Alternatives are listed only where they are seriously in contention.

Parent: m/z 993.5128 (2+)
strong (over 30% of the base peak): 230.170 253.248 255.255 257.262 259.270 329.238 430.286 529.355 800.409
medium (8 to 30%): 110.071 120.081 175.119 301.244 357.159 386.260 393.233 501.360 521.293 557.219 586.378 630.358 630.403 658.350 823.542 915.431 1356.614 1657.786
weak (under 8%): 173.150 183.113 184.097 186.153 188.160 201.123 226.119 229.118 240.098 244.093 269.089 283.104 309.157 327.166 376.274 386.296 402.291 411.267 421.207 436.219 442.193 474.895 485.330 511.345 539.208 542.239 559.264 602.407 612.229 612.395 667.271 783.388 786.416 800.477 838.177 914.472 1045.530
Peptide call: [TMT6plex]-VTVTPGATDDQIMD[Dehydrated]GVR (80%) / something else (20%)
Measured neutral mass: 1985.011 Da
Assignments: y1 at 175.119 | PGA internal at 226.119 | whole tag at 230.170 | a1 at 301.244 | TPGA internal at 327.166 | b1 at 329.238 | a2 at 402.291 | b2 at 430.286 | PGATD internal at 442.193 | a3 at 501.360 | b3-H2O at 511.345 | b3 at 529.355 | y5-NH3 at 542.239 | PGATDD internal at 557.219 | y5 at 559.264 | a4 at 602.407 | b4-H2O at 612.395 | b4 at 630.403 | y7-NH3 at 783.388 | y7 at 800.409 | y8 at 915.431 | y13 at 1356.614 | y16 at 1657.786

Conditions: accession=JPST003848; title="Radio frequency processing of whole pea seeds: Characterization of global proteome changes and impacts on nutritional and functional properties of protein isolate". The sample was prepared from Lathyrus oleraceus subsp. oleraceus. Conditions of this sample: material: seed protein isolate. Peptides were produced with trypsin as the protease. Source instrument: Q Exactive.